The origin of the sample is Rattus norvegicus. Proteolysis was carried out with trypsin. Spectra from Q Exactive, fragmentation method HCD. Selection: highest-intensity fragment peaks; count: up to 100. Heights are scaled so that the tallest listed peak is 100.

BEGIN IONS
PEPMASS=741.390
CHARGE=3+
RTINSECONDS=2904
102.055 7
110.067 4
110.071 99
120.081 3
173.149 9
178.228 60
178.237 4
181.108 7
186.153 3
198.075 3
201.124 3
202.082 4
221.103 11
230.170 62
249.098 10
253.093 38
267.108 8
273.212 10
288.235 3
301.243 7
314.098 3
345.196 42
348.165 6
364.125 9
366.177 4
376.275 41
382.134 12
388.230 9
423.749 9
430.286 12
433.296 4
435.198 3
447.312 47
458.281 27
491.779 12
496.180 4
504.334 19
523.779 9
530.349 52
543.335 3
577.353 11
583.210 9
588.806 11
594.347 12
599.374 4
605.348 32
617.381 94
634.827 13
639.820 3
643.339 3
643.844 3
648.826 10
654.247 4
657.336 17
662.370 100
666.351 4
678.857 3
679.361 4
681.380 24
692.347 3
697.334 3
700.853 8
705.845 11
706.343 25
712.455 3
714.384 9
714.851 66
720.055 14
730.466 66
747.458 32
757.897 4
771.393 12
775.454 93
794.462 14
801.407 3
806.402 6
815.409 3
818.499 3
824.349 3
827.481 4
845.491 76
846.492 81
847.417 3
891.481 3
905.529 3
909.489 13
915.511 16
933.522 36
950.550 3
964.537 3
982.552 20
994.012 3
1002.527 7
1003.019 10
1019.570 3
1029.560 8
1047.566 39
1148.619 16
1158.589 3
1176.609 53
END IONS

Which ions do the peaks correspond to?
662.370 is b4; 110.071 is H immonium; 617.381 is y4-64; 775.454 is b5; 846.492 is b6; 845.491 is y6-64; 730.466 is y5-64; 714.851 is b11^2; 230.170 is cleaved tag; 1176.609 is b9; 530.349 is y3-64; 447.312 is y2; 345.196 is b1; 376.275 is y1; 1047.566 is b8; 253.093 is internal HD; 933.522 is b7; 747.458 is a5; 605.348 is b3; 458.281 is b2; 706.343 is b11-17^2; 681.380 is y4; 982.552 is y7-64; 657.336 is b10^2; 1148.619 is a9; 915.511 is b7-18; 794.462 is y5; 720.055 is prec-64^3; 909.489 is y6; 382.134 is internal EHD; 771.393 is b12^2; 430.286 is a2; 491.779 is y7-64^2; 594.347 is y3; 705.845 is b11-18^2; 577.353 is a3; 648.826 is b10-17^2; 249.098 is internal EH-18; 364.125 is internal EHD-18; 523.779 is y7^2; 267.108 is internal EH; 1029.560 is b8-18; 102.055 is E immonium; 806.402 is b13-17^2; 202.082 is internal SN; 496.180 is internal NEHD; 366.177 is internal HDL; 1019.570 is a8; 1158.589 is b9-18; 905.529 is a7; 891.481 is y6-18; 201.124 is internal LS; 120.081 is F immonium; 818.499 is a6

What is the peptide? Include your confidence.
(tmt)-DLFGLASNEHDLSM(ox)AK(tmt) - secure, 99%

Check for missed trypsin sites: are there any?
No site was missed.